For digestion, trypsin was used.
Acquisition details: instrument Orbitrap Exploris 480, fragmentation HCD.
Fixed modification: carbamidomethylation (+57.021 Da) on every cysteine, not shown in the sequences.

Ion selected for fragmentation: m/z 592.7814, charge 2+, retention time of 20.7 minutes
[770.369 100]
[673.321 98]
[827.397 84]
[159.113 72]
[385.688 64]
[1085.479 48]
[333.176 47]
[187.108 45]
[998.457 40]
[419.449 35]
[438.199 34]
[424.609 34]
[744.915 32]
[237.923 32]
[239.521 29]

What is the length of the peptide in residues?
Length: 13 residues.

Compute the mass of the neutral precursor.
Using (m/z − 1.00728) × 2, the mass is 1183.548 Da.

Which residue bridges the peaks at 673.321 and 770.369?
The separation is 97.048, consistent with proline (P) at residue mass 97.053.

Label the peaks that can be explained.
333.176 is y3; 673.321 is y7; 770.369 is y8; 385.688 is y8^2; 827.397 is y9; 998.457 is y11; 1085.479 is y12; 187.108 is b2; 159.113 is a2; 438.199 is internal PPGAN[Deamidated]

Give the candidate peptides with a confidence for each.
VSGNGPPGAN[Deamidated]GEK
Confidence in the match: good, 95%
Also possible: none found

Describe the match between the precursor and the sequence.
Calculated m/z: 592.7807; error: +1.1 ppm.

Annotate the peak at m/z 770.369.
The ion at m/z 770.369 is y8, corresponding to the last 8 residues (PPGANGEK), charge 1+.